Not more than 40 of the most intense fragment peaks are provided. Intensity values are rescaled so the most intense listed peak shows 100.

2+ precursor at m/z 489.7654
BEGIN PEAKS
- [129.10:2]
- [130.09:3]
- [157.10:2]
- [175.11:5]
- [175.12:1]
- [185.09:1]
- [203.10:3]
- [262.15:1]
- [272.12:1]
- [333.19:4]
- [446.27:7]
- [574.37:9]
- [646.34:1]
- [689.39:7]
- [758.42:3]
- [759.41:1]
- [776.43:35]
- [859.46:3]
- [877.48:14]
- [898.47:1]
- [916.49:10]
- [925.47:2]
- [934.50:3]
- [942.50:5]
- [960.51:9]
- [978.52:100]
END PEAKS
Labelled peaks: 175.11 (a2); 175.12 (y1); 185.09 (b2-H2O); 203.10 (b2); 262.15 (y2); 272.12 (b3-H2O); 333.19 (y3); 446.27 (y4); 574.37 (y5); 646.34 (b6); 689.39 (y6); 758.42 (y7-H2O); 759.41 (y7-NH3); 776.43 (y7); 859.46 (y8-H2O); 877.48 (y8); 978.52 (precursor)
Peptide: TTSDKLASR 0.99
Molecular formula: C39H71N13O16
Calculated monoisotopic mass: 977.5142 Da
Precursor error: +2.1 ppm
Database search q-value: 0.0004
Measured neutral mass: 977.516 Da
Residues the ladder does not order: none

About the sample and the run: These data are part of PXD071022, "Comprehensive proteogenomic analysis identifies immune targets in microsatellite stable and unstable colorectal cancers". The biological source of the sample is Homo sapiens. Sample conditions: material: primary tumor tissue (colon); clinical group: colorectal adenocarcinoma; extract: HLA class I peptides (W6/32 immunoprecipitation). Note that the peptides were measured with no protease digestion. The measurements were made on Orbitrap Ascend.